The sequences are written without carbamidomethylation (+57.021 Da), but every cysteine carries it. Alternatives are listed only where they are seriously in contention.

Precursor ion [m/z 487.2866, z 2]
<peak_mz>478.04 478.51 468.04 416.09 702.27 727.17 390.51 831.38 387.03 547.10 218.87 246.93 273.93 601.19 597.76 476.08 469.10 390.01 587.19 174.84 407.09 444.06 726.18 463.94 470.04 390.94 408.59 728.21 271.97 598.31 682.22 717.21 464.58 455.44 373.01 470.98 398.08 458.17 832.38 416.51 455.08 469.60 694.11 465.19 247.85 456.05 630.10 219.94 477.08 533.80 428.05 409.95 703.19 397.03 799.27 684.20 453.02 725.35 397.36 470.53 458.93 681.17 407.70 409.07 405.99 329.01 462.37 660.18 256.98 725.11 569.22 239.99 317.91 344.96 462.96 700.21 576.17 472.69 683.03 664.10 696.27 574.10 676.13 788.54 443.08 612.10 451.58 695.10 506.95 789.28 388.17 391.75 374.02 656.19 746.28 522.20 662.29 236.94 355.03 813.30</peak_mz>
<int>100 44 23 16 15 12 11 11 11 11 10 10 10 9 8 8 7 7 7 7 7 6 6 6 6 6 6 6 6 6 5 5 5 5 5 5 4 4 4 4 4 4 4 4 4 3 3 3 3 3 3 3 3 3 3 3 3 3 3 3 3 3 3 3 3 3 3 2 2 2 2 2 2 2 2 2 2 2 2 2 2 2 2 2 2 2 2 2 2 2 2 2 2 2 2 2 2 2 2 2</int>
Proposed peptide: AAETLTIVR
Reliability: 0.98
Runners-up: none
Formula: C42H76N12O14; Mass error: -1.8 ppm; Explained intensity: 42%; Cleavages seen: 6 of 8; Neutral mass: 972.559 Da; Order taken from the database: L5-T6
Fragment annotation: 174.84 y1, 271.97 b3, 273.93 y2, 373.01 b4, 374.02 b4 isotope, 387.03 y3, 388.17 y3 isotope, 416.09 y7++, 468.04 b5-H2O, 469.10 b5-H2O isotope, 478.04 precursor-H2O++, 587.19 b6, 601.19 y5, 682.22 b7-H2O, 683.03 b7-H2O isotope, 700.21 b7, 702.27 y6, 703.19 y6 isotope, 799.27 b8, 831.38 y7, 832.38 y7 isotope

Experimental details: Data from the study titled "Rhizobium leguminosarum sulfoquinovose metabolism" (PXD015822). Source species: Rhizobium cf. leguminosarum. Recorded for this sample: material: whole cell lysate; treatment: sulfoquinovose. Proteins were digested with trypsin. Spectra from LTQ Orbitrap Elite, fragmentation method CID. MS2 resolution: low (0.5 m/z tolerance).